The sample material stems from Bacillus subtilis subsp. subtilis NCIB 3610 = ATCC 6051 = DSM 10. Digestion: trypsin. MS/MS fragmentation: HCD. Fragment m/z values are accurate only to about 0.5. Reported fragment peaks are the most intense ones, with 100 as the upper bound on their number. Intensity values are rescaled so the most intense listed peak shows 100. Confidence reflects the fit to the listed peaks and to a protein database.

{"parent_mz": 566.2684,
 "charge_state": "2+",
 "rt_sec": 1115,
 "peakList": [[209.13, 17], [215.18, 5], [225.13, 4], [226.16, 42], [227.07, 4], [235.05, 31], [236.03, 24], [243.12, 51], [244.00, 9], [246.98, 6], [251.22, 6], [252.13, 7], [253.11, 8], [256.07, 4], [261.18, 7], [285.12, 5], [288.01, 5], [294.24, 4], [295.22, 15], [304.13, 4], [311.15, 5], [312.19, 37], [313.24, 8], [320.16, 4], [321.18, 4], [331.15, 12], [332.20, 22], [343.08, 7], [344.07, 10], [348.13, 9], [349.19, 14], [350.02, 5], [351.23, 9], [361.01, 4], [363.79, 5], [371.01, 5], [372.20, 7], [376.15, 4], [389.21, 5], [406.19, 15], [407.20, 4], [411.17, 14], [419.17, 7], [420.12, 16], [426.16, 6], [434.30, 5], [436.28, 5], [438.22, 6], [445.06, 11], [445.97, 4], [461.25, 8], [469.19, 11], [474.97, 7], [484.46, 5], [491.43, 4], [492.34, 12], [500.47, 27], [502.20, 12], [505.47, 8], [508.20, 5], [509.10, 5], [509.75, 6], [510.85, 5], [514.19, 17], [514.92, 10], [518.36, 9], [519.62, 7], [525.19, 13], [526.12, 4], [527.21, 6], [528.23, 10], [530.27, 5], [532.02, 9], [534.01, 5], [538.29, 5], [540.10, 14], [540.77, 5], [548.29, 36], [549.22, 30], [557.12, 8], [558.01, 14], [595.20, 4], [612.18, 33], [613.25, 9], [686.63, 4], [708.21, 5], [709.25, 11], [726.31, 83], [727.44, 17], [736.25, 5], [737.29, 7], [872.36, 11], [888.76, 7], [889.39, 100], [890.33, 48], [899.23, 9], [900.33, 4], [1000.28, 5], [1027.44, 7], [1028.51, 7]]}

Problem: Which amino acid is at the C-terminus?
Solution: Arginine (R)

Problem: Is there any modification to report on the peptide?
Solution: No, nothing to report.

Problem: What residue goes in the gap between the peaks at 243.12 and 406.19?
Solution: The gap comes to 163.07. The residue that fits is tyrosine (Y), residue mass 163.06.

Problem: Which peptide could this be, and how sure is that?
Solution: NQYNSNVHR, probability 0.99

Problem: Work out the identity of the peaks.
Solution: 215.18: a2, 225.13: b2-H2O, 226.16: b2-NH3, 243.12: b2, 312.19: y2, 389.21: b3-NH3, 406.19: b3, 407.20: b3 M+1, 411.17: y3, 502.20: b4-H2O, 508.20: y4-NH3, 525.19: y4, 526.12: y4 M+1, 612.18: y5, 613.25: y5 M+1, 709.25: y6-NH3, 726.31: y6, 727.44: y6 M+1, 872.36: y7-NH3, 889.39: y7, 890.33: y7 M+1

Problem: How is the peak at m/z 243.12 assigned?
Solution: m/z 243.12 is b2: the first 2 residues (NQ), charge 1+.